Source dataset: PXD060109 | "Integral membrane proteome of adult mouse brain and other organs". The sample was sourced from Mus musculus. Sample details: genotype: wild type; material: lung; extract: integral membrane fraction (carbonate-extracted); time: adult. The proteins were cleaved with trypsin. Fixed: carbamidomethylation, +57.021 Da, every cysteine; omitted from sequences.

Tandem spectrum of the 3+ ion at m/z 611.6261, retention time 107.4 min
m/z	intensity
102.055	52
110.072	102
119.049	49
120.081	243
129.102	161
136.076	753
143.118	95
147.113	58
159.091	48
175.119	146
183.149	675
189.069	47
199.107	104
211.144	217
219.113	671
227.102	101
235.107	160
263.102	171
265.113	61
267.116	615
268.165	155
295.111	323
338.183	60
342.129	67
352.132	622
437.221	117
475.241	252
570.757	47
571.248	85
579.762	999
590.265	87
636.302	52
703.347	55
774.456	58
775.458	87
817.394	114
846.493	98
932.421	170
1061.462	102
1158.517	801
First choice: YMGLPIPEDNLDHYR
Reliability: confident
Calculated mass: 1831.8563 Da; Precursor mass error: +0.1 ppm; Backbone bonds with an ion: 12 of 14; Protein match: Dipeptidyl peptidase 4 (Dpp4, P28843); Position in protein: 664-678; Organism: Mus musculus; Order not shown by the fragments: Y1-M2, L4-P5
Interpreted peaks:
  175.12 y1
  338.18 y2
  475.24 y3
  590.27 y4
  703.35 y5
  817.39 y6
  932.42 y7
  1061.46 y8
  1158.52 y9
  579.76 y9 2+
  636.30 y10 2+
  295.11 b2
  352.13 b3
  570.76 y9-H2O 2+
  571.25 y9-NH3 2+
  267.12 a2
  183.15 LP-CO internal
  189.07 MG internal
  199.11 PE-CO internal
  211.14 LP internal
  227.10 PE internal
  268.17 GLP internal
  342.13 PED internal
  102.06 Imm-E
  110.07 Imm-H
  136.08 Imm-Y